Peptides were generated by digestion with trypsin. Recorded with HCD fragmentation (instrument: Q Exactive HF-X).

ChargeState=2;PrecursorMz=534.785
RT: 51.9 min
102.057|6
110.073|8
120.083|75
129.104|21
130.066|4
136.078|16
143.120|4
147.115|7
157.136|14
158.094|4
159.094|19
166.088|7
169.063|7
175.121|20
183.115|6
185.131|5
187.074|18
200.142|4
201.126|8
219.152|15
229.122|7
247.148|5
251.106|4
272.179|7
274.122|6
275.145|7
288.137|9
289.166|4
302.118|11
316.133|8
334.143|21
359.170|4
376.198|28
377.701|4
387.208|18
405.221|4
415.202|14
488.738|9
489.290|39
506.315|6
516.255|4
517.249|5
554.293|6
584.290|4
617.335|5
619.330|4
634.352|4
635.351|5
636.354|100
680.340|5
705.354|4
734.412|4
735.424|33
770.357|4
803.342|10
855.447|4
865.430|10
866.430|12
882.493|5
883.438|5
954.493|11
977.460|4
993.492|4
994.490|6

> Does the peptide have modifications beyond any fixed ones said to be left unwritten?
No modifications to list.

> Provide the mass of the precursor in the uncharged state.
The neutral mass is 1067.555 Da, from (m/z − 1.00728) × 2.

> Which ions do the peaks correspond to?
a1+ 102.057, imm. F 120.083, y1-NH3+ 158.094, b2-H2O+ 169.063, y1+ 175.121, internal LS-H2O 183.115, b2+ 187.074, internal LS 201.126, internal FV-CO 219.152, internal FV 247.148, y2+ 289.166, b3-H2O+ 316.133, b3+ 334.143, y3-NH3+ 359.170, y3+ 376.198, b4-H2O+ 415.202, y5-NH3+ 619.330, y5+ 636.354, y6+ 735.424, y7+ 882.493

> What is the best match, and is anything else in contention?
1. EGFVFLSNR (99%)

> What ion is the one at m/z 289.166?
The signal at m/z 289.166 corresponds to y2+, namely the last 2 residues (NR), charge 1+.